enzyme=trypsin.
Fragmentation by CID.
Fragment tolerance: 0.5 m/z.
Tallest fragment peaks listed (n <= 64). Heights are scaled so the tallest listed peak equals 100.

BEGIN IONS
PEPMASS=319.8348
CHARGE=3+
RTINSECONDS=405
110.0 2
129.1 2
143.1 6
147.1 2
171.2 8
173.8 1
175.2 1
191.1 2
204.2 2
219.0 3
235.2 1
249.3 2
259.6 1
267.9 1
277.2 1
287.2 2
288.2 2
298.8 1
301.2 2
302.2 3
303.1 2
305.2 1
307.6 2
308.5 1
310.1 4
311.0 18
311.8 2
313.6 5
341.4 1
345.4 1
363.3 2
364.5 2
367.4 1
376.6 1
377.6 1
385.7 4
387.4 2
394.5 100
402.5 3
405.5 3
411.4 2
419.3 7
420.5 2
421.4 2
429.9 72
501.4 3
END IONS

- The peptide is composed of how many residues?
  9 residues.

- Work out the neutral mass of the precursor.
  Evaluating 3 × (m/z − 1.00728) gives 956.483 Da.

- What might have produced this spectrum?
  VAGNQFHGK (prob. 99%)

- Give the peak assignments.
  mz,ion
394.5,y7^2
429.9,y8^2
171.2,b2
143.1,a2
110.0,immonium H

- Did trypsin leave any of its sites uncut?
  No missed cleavages.

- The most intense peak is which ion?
  m/z: 394.5 | Ion: y7^2 | Description: the last 7 residues (GNQFHGK), charge 2+